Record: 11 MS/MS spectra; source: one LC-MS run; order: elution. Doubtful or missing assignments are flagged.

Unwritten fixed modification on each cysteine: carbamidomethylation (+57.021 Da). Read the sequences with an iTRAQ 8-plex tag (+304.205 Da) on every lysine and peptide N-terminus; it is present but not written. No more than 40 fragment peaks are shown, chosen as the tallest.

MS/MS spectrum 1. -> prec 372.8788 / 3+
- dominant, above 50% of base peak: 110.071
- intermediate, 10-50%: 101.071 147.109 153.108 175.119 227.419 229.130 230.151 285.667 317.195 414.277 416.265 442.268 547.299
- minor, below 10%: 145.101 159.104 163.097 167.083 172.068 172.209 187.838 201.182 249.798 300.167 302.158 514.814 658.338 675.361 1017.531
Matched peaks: [(101.071, "Imm-Q"), (110.071, "Imm-H"), (175.119, "y1"), (229.130, "y2-NH3"), (285.667, "b2^2+"), (300.167, "y3-NH3"), (317.195, "y3"), (414.277, "a1"), (416.265, "y4"), (442.268, "b1"), (547.299, "y5"), (658.338, "y6-NH3"), (675.361, "y6")]
Peptide call: HQMVAAR
ID confidence: high
Chemical formula: C40[13C]7H81N16[15N]O12S
Cleavages seen: 5 of 6
Neutral mass: 1115.615 Da

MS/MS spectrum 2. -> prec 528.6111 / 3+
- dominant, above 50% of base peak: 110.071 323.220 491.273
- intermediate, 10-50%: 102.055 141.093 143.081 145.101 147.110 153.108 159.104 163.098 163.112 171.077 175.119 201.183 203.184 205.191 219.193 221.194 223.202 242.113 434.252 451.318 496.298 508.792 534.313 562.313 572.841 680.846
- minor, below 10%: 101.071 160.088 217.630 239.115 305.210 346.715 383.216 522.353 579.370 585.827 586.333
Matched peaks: -
Peptide call: none found
Neutral mass: 1582.811 Da

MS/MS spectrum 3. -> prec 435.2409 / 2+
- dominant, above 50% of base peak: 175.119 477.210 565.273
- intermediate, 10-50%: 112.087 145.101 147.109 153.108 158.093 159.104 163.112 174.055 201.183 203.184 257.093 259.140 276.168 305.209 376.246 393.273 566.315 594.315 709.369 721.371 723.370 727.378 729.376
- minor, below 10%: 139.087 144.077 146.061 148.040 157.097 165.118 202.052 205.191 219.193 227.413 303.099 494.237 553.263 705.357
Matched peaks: -
Peptide call: none found
Neutral mass: 868.467 Da

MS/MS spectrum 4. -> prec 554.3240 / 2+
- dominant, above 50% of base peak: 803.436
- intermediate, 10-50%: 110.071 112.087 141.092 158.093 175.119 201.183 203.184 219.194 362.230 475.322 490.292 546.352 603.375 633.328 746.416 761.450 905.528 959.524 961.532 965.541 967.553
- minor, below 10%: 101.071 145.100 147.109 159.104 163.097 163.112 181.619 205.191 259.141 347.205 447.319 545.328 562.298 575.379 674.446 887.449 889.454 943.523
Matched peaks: [(101.071, "Imm-Q"), (112.087, "Imm-R-NH3"), (158.093, "y1-NH3"), (175.119, "y1"), (259.141, "y2-NH3"), (347.205, "y3"), (362.230, "b1"), (447.319, "a2"), (475.322, "b2"), (545.328, "prec-H2O^2+"), (546.352, "b3"), (562.298, "y5"), (633.328, "y6"), (746.416, "y7"), (761.450, "b5")]
Peptide call: GLASQATR
ID confidence: moderate
Neutral mass: 1106.633 Da

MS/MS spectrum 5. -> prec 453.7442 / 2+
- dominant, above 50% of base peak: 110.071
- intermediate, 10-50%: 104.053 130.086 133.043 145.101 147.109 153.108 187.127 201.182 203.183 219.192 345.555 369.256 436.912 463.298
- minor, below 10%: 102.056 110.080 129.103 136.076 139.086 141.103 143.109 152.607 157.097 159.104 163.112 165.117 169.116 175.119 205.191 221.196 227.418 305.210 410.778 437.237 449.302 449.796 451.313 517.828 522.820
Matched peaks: -
Peptide call: unidentified
Neutral mass: 905.474 Da

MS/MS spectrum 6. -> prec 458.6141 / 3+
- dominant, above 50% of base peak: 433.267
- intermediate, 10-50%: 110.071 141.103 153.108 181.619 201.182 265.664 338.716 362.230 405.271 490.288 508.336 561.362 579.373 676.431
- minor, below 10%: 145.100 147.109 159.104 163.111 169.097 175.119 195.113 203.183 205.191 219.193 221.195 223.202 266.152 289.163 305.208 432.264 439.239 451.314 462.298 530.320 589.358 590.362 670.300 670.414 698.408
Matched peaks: [(169.097, "internal AP"), (195.113, "internal PP"), (305.208, "cleaved tag"), (338.716, "y4^2+"), (362.230, "b1"), (405.271, "a2"), (433.267, "b2"), (451.314, "y1"), (508.336, "y2"), (530.320, "b3"), (561.362, "y3-H2O"), (579.373, "y3"), (670.414, "a5"), (676.431, "y4"), (698.408, "b5")]
Peptide call: GAPPAPAGK
ID confidence: high
Chemical formula: C48[13C]14H104N16[15N]2O16
Cleavages seen: 7 of 8
Neutral mass: 1372.820 Da

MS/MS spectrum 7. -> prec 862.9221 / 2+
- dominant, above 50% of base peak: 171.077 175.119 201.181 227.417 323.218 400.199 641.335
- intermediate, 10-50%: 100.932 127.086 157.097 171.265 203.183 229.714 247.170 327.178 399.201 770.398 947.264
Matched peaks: -
Peptide call: no peptide assigned
Neutral mass: 1723.830 Da

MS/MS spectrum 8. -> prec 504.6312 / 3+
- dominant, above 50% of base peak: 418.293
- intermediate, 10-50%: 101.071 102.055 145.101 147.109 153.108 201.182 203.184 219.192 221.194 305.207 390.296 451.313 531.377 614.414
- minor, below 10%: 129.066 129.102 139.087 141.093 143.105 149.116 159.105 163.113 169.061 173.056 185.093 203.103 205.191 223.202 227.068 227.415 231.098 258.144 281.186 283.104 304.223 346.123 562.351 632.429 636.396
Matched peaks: [(101.071, "Imm-Q"), (102.055, "Imm-E"), (173.056, "internal DG"), (203.103, "internal TE-CO"), (231.098, "internal TE"), (346.123, "internal TED"), (390.296, "a1"), (418.293, "b1"), (451.313, "y1"), (531.377, "b2"), (562.351, "y2-NH3"), (614.414, "b3-H2O"), (632.429, "b3"), (636.396, "y3")]
Peptide call: LLTEDGQK
ID confidence: moderate
Neutral mass: 1510.872 Da

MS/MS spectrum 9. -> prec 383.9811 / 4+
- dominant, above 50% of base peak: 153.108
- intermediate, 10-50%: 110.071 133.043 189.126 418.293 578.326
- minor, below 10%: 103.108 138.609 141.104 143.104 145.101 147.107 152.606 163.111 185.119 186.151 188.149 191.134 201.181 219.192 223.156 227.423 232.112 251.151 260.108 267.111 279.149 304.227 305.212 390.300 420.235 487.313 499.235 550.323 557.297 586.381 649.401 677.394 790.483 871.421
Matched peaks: -
Peptide call: no reliable match
Neutral mass: 1531.895 Da

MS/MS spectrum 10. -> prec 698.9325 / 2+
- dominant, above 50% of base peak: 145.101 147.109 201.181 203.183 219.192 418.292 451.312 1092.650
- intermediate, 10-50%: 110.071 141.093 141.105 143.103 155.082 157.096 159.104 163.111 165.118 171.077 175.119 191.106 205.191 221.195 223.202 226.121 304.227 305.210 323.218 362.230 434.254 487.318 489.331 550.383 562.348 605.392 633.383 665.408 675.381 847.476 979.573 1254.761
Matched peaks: [(305.210, "cleaved tag"), (418.292, "b1"), (451.312, "y1"), (487.318, "b2-H2O"), (550.383, "y2"), (562.348, "b3"), (605.392, "a4"), (633.383, "b4"), (665.408, "y3"), (847.476, "b6"), (979.573, "y7")]
Peptide call: LSGAVDVK
ID confidence: high
Chemical formula: C48[13C]14H109N15[15N]2O18
Cleavages seen: 6 of 7
Protein match: Tudor domain-containing protein 3 (TDRD3, A0A452FC99)
Residues: 147-154
Neutral mass: 1395.850 Da

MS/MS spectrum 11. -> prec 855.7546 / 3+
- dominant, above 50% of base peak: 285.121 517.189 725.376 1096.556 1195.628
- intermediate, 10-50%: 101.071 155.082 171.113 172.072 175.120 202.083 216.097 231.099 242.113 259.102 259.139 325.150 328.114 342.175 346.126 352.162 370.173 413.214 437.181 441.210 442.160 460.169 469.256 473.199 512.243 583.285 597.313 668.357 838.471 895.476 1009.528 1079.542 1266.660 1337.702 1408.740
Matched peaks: -
Peptide call: no confident match
Neutral mass: 2564.242 Da

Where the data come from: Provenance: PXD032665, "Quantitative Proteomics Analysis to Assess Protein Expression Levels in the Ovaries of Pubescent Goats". The origin of the sample is Capra hircus. The sample: strain: Anhui white goat; material: ovary; itraq mix: prepubertal and pubertal ovaries. Proteolysis: trypsin. Spectra were acquired on Q Exactive HF.